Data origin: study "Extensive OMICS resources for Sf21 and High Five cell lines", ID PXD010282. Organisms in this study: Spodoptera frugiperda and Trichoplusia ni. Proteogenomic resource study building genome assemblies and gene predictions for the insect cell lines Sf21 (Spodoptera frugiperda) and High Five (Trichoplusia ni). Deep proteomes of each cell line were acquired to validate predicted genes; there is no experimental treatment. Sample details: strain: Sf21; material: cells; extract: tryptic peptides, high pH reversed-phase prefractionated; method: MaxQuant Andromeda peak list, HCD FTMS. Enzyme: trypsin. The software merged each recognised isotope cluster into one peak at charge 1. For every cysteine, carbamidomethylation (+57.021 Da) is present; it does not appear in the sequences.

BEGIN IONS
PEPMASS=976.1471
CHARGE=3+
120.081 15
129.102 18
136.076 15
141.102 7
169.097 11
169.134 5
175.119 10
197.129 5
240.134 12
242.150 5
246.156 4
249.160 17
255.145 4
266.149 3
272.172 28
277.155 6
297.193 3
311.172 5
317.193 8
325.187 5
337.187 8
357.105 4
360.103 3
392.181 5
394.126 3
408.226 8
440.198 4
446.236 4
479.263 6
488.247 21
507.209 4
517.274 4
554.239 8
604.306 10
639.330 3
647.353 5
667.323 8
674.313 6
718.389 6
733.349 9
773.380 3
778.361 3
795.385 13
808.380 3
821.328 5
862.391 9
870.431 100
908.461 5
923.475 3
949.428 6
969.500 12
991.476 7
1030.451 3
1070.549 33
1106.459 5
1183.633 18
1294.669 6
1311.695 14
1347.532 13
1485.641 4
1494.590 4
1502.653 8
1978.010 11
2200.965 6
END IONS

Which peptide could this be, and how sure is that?
LYDDEGQKPPMNNIQITVPVADSEPR
Match confidence: very high

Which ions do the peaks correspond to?
136.076 is imm. Y, 169.134 is int VP-CO, 175.119 is y1, 197.129 is int VP, 242.150 is int IQ, 249.160 is a2, 255.145 is y2-NH3, 272.172 is y2, 277.155 is b2, 360.103 is int DDE, 392.181 is b3, 394.126 is int YDD, 440.198 is int PPMN, 488.247 is y4, 507.209 is b4, 554.239 is int PPMNN, 667.323 is int PPMNNI, 674.313 is y6, 773.380 is y7, 808.380 is b14 2+, 821.328 is b7, 870.431 is y8, 949.428 is b8, 969.500 is y9, 1070.549 is y10, 1183.633 is y11, 1294.669 is y12-NH3, 1311.695 is y12, 1485.641 is b13-NH3, 1502.653 is b13, 1978.010 is y18

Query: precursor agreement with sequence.
With a calculated m/z of 976.1466, the error comes to +0.6 ppm.

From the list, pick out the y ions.
y1, y2, y4, y6, y7, y8, y9, y10, y11, y12 and y18.

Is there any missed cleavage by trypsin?
No missed cleavages.